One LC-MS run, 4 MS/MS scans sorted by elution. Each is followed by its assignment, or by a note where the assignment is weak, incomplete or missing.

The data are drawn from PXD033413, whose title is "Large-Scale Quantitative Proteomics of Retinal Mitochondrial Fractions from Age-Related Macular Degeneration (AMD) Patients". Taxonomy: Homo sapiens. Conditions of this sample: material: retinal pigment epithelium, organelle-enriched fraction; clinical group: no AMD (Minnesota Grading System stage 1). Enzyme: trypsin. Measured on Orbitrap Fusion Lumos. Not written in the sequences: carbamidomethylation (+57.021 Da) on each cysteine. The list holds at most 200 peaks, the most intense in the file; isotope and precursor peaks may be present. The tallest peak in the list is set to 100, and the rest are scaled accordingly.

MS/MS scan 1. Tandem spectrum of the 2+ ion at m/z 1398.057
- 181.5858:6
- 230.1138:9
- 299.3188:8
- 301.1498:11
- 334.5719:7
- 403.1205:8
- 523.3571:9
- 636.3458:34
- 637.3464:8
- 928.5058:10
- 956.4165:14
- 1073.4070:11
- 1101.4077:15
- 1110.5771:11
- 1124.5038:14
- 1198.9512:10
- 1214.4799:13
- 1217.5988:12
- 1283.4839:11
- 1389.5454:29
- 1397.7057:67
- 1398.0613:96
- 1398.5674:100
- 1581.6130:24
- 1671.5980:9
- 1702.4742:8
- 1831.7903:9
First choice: TQAVCCEDHIHCCPAGFTCDTQK, probability 0.90
Calculated mass: 2794.1026 Da
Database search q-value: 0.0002
Peak assignments: 956.4165 -> y8; 1124.5038 -> y10; 1581.6130 -> y13; 1831.7903 -> y15; 1283.4839 -> y21++; 230.1138 -> b2; 301.1498 -> b3; 1101.4077 -> b9; 1214.4799 -> b10; 1671.5980 -> b13; 1073.4070 -> a9; 1389.5454 -> p-NH3++; 1398.0613 -> p++; 1398.5674 -> p++ iso1

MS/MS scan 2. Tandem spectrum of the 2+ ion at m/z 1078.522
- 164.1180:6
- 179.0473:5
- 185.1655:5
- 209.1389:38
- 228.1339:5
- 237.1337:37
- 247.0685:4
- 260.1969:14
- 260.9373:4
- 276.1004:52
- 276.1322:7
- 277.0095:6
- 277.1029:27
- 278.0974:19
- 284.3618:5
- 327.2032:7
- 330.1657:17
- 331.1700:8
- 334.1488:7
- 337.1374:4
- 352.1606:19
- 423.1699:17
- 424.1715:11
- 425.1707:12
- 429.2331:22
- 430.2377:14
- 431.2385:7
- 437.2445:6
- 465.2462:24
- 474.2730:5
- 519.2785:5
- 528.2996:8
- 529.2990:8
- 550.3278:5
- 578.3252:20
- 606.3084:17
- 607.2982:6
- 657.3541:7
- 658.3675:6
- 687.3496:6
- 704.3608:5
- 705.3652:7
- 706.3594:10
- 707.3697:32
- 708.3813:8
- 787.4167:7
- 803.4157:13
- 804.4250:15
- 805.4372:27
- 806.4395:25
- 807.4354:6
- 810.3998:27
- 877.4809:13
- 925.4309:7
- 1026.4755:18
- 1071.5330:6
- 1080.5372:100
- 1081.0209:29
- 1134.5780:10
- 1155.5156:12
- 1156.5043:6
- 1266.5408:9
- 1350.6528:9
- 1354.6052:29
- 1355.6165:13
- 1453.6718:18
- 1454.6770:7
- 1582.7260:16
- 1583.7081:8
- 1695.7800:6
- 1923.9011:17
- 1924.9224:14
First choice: VTEMMKKFCAQPWEEIK picked at isotope +1, probability 0.70
Peak assignments: 260.1969 -> y2; 704.3608 -> y5; 330.1657 -> b3; 331.1700 -> b3 iso1; 705.3652 -> y5 iso1

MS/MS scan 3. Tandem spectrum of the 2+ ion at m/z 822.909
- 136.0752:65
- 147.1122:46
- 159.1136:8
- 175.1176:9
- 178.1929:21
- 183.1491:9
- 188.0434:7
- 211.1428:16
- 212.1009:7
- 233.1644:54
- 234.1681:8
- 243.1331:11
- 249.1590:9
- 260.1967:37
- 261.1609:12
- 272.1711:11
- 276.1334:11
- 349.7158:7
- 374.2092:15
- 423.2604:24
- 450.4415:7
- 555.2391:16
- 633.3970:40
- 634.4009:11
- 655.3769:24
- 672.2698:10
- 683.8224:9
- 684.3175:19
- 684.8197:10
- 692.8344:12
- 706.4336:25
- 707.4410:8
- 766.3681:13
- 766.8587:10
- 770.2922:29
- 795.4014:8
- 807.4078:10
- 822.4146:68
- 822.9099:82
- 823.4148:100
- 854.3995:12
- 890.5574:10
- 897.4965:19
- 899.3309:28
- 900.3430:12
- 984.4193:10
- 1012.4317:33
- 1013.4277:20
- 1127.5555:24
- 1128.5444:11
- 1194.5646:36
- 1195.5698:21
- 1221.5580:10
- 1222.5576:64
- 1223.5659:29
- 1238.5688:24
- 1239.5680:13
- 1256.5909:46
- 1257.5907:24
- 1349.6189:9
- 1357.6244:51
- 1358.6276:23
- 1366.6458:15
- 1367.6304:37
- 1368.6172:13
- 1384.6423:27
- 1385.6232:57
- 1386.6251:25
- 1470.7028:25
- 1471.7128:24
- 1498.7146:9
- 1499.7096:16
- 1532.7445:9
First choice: LFQEDDEIPLYLK plus a sodium ion in place of a proton (+21.982 Da), site not determined, probability 0.90
Peak assignments: 147.1122 -> y1; 260.1967 -> y2; 423.2604 -> y3; 633.3970 -> y5; 897.4965 -> y7; 1127.5555 -> y9; 1256.5909 -> y10; 1384.6423 -> y11; 692.8344 -> y11++; 766.3681 -> y12++; 261.1609 -> b2; 899.3309 -> b7; 1012.4317 -> b8; 1222.5576 -> b10; 1385.6232 -> b11; 1498.7146 -> b12; 1238.5688 -> y10-H2O; 1366.6458 -> y11-H2O; 683.8224 -> y11-H2O++; 684.3175 -> y11-NH3++; 1367.6304 -> b11-H2O; 1368.6172 -> b11-NH3; 233.1644 -> a2; 1194.5646 -> a10; 1357.6244 -> a11; 1470.7028 -> a12; 822.9099 -> p++; 183.1491 -> IP-CO internal; 211.1428 -> IP internal; 276.1334 -> FQ internal; 374.2092 -> PLY internal; 136.0752 -> imm. Y; 234.1681 -> a2 iso1; 634.4009 -> y5 iso1; 684.8197 -> y11-NH3++ iso1; 823.4148 -> p++ iso1; 1013.4277 -> b8 iso1; 1195.5698 -> a10 iso1; 1223.5659 -> b10 iso1; 1239.5680 -> y10-H2O iso1; 1257.5907 -> y10 iso1; 1358.6276 -> a11 iso1; 1386.6251 -> b11 iso1; 1471.7128 -> a12 iso1; 1499.7096 -> b12 iso1

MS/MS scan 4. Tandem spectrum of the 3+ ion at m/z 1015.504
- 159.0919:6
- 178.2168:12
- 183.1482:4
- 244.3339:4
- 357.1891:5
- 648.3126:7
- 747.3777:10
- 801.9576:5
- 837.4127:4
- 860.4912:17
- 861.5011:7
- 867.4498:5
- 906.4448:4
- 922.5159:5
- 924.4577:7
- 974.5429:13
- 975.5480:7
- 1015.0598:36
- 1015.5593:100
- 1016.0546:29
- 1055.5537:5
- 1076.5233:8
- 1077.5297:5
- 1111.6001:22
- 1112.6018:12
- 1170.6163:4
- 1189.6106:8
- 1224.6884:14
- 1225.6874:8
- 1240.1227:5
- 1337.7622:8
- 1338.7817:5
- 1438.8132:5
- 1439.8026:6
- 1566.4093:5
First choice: VDVHIMTQPPSGEWLYLDTLVTNNSGR picked at isotope +2, probability 0.60
Peak assignments: 648.3126 -> y6; 747.3777 -> y7; 1076.5233 -> y10; 1189.6106 -> y11; 1240.1227 -> y22++; 924.4577 -> b8; 906.4448 -> b8-H2O; 837.4127 -> b15-NH3++; 159.0919 -> imm. W; 1077.5297 -> y10 iso1